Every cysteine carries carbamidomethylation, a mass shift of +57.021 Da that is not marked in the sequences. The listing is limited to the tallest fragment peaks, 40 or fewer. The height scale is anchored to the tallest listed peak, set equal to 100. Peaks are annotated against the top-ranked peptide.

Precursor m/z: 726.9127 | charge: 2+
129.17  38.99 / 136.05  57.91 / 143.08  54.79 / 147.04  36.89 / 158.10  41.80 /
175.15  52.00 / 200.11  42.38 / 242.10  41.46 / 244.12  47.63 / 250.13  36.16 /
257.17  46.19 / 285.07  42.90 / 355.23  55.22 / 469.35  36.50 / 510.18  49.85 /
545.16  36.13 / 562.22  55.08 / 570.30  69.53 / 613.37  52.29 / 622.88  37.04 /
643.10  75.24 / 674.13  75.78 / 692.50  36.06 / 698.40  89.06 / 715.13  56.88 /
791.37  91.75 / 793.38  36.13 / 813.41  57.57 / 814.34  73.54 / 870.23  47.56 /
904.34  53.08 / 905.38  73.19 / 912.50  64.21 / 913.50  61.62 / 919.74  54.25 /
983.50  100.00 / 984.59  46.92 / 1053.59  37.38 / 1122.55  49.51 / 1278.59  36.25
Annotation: a2 143.08, y1 175.15, y5 570.30, y7 698.40, y8 813.41, y9 912.50, y10 983.50, y10 isotope 984.59, b14 1278.59
Putative peptide: GLEGLAVDGAGKPLR (90%)
Mods: none; Mass error: +0.8 ppm; Share of listed intensity explained: 27%; Bonds covered: 6 of 14; Species: Trichodesmium erythraeum; Precursor neutral mass: 1451.811 Da; Order not fixed by the main ion series: G1-L5, G9-A10, G11-L14

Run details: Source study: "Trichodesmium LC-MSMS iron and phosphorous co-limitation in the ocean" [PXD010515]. Source organism: Trichodesmium erythraeum IMS101. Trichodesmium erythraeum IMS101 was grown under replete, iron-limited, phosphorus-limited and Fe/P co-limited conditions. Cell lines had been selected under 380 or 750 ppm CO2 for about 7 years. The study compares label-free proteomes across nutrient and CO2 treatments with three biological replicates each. Recorded for this sample: strain: IMS101. Peptides were produced with trypsin as the protease. Instrument: Orbitrap Fusion. Expect fragment mass errors of up to 0.5 m/z.